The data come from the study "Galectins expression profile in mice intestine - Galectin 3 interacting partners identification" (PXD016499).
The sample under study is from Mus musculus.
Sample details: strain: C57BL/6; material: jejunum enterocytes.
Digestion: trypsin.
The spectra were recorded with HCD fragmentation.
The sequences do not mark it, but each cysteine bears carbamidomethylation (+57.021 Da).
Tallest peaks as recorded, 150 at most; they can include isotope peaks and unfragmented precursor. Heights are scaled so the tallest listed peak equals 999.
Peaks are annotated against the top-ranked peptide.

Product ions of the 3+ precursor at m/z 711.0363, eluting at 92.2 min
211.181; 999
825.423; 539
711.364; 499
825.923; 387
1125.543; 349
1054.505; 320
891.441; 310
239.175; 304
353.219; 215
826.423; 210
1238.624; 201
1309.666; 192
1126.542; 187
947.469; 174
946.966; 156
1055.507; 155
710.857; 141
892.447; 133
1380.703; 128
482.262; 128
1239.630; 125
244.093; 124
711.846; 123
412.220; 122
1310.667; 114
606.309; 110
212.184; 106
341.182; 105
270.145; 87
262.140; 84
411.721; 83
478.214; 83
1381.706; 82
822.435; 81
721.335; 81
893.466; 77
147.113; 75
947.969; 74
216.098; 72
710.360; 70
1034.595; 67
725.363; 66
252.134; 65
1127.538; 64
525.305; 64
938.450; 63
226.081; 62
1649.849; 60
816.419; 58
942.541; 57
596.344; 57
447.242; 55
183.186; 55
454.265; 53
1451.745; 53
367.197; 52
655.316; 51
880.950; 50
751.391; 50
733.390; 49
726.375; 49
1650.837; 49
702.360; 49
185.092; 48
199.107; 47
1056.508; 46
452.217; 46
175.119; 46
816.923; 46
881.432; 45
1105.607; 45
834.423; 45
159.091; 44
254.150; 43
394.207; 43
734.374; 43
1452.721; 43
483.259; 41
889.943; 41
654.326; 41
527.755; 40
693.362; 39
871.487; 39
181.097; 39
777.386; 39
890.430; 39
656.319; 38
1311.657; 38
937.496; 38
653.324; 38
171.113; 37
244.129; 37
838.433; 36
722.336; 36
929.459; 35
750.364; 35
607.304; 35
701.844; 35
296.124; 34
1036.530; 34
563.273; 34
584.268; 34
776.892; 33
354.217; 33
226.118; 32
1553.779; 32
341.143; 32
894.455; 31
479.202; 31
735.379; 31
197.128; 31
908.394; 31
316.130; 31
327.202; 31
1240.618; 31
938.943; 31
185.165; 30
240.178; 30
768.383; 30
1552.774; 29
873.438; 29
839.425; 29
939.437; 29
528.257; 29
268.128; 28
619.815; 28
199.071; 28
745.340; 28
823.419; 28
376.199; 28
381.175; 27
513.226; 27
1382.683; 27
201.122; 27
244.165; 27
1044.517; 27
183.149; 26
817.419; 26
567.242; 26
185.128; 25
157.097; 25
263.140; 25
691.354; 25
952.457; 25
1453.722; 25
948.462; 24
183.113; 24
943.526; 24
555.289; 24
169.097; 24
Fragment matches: 211.181 is a2 | 825.423 is y16++ | 825.923 is y16++ isotope | 1125.543 is y10 | 1054.505 is y9 | 891.441 is y8 | 239.175 is b2 | 353.219 is b3 | 826.423 is y16++ 2nd isotope | 1238.624 is y11 | 1309.666 is y12 | 1126.542 is y10 isotope | 947.469 is y18++ isotope | 946.966 is y18++ | 1055.507 is y9 isotope | 892.447 is y8 isotope | 1380.703 is y13 | 482.262 is b4 | 1239.630 is y11 isotope | 244.093 is internal NE | 412.220 is internal PTAAA | 1310.667 is y12 isotope | 606.309 is y5 | 212.184 is a2 isotope | 341.182 is internal PTAA | 270.145 is internal PTA | 262.140 is y2 | 478.214 is y4 | 1381.706 is y13 isotope | 822.435 is b8 | 721.335 is y6 | 893.466 is b9 | 147.113 is y1 | 947.969 is y18++ 2nd isotope | 216.098 is internal NE-CO | 252.134 is internal PTA-H2O | 1127.538 is y10 2nd isotope | 525.305 is internal PTAAAL | 938.450 is y18-NH3++ | 226.081 is internal NE-H2O | 1649.849 is y16 | 454.265 is a4 | 1451.745 is y14 | 751.391 is b7 | 733.390 is b7-H2O | 199.107 is internal PT | 1056.508 is y9 2nd isotope | 881.432 is y17-NH3++ | 834.423 is y7 | 734.374 is b7-NH3 | 889.943 is y17++ | 527.755 is y9++ | 181.097 is internal PT-H2O | 171.113 is internal GL | 244.129 is y2-H2O | 722.336 is y6 isotope | 563.273 is y10++ | 776.892 is y15++ | 1553.779 is y15 isotope | 341.143 is internal NEP | 735.379 is b7-NH3 isotope | 327.202 is internal AAAL | 938.943 is y18-NH3++ isotope | 240.178 is b2 isotope | 768.383 is y15-NH3++ | 1552.774 is y15 | 873.438 is y8-H2O | 939.437 is y18-NH3++ 2nd isotope | 528.257 is y9++ isotope | 619.815 is y11++ | 185.128 is internal AL
Ranked matches:
1. [+26.0157]-VINEPTAAALAYGLDKSEDK | 85%
Calculated mass: 2130.0845 Da; Protein: Stress-70 protein, mitochondrial (Hspa9, P38647); Residues: 219-238; Organism: Mus musculus